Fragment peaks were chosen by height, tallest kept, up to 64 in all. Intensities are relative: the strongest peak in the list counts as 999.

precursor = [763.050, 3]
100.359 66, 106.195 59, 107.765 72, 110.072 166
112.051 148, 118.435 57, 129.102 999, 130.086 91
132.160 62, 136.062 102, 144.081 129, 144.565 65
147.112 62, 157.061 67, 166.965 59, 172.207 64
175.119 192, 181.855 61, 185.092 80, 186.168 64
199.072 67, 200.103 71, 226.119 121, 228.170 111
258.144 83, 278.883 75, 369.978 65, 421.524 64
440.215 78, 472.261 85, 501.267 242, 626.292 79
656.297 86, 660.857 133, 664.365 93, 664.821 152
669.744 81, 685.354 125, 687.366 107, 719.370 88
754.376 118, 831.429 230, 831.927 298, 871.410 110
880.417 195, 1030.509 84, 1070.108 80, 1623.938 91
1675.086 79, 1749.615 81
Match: unassigned

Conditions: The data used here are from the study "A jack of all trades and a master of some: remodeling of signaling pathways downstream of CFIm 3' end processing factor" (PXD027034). This sample is of Homo sapiens origin. Experimental condition: material: cultured cells (cell line). Spectra were acquired on Q Exactive HF.